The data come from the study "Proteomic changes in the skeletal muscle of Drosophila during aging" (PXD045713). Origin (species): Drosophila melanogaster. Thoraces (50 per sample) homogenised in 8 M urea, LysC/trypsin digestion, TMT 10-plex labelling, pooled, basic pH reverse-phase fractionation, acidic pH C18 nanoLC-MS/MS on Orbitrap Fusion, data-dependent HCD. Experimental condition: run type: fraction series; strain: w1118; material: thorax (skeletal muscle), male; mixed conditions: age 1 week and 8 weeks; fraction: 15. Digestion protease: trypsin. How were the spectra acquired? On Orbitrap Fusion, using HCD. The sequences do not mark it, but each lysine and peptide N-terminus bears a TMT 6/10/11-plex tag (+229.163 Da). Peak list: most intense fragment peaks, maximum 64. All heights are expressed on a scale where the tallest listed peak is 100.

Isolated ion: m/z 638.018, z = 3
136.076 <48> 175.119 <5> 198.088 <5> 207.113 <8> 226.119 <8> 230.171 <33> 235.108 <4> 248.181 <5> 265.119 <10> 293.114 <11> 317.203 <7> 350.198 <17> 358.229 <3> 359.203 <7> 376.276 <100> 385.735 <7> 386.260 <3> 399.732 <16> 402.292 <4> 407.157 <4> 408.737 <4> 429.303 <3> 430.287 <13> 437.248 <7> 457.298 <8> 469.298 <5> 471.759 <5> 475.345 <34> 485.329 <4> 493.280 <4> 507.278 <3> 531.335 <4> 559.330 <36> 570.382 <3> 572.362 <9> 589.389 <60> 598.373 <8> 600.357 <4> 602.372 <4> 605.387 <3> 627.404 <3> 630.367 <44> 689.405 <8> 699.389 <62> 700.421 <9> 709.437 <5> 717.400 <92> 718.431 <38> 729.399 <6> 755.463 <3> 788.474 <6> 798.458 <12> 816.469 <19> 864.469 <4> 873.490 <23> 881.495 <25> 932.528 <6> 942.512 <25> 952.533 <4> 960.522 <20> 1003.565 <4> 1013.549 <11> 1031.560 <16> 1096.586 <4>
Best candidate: SIEASVGSAYENVK
Reliability: 0.99
Formula: C78[13C]8H140N18[15N]2O28
Cleavages seen: 13 of 13
Residues whose order the peaks leave open: none
Fragment ions: 136.076 -> imm(Y), 207.113 -> int(AY-CO), 230.171 -> intact tag, 235.108 -> int(AY), 265.119 -> int(YE-CO), 293.114 -> int(YE), 317.203 -> b1, 376.276 -> y1, 402.292 -> a2, 407.157 -> int(YEN), 430.287 -> b2, 475.345 -> y2, 531.335 -> a3, 559.330 -> b3, 572.362 -> y3-NH3, 589.389 -> y3, 602.372 -> a4, 630.367 -> b4, 689.405 -> a5, 699.389 -> b5-H2O, 700.421 -> y4-H2O, 717.400 -> b5, 718.431 -> y4, 788.474 -> a6, 798.458 -> b6-H2O, 816.469 -> b6, 864.469 -> y5-NH3, 873.490 -> b7, 881.495 -> y5, 932.528 -> a8, 942.512 -> b8-H2O, 952.533 -> y6, 960.522 -> b8, 1003.565 -> a9, 1013.549 -> b9-H2O, 1031.560 -> b9, 1096.586 -> y8